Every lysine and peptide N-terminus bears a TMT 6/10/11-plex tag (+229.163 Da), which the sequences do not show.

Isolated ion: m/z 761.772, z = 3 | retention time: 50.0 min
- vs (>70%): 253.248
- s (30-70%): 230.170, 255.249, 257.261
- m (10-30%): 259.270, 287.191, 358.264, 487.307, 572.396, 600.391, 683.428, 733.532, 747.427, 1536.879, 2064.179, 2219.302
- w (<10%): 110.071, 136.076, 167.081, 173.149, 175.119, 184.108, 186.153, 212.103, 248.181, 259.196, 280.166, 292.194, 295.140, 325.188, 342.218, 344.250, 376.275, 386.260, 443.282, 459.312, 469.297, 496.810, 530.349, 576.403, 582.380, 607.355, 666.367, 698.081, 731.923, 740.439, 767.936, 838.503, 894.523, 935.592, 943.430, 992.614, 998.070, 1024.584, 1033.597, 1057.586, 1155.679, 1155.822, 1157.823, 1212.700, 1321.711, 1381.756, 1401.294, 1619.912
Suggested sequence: GVTLM(ox)PNIGYGSDKK
Match confidence: confident, 99%
Modified residues: oxidation on M5 | Monoisotopic mass: 2282.2913 Da | Share of listed intensity explained: 44% | Backbone bonds with an ion: 11 of 14 | Neutral mass: 2282.294 Da
Peak assignments:
imm Y 136.076
cleaved tag 230.170
a1 259.196
b1 287.191
internal PNI 325.188
a2 358.264
y1 376.275
b2 386.260
a3 459.312
b3-18 469.297
b3 487.307
y5(2+) 496.810
a4 572.396
b4-18 582.380
b4 600.391
b5-64 683.428
y2 733.532
precursor-64(3+) 740.439
b5 747.427
b7-64 894.523
y4 935.592
y5 992.614
y6 1155.679
y7 1212.700
y10 1536.879
y11-64 1619.912

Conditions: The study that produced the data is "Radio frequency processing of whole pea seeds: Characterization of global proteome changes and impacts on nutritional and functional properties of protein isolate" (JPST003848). Material from Lathyrus oleraceus subsp. oleraceus was analysed. The proteins had been digested by trypsin. What were the spectra measured on? Q Exactive.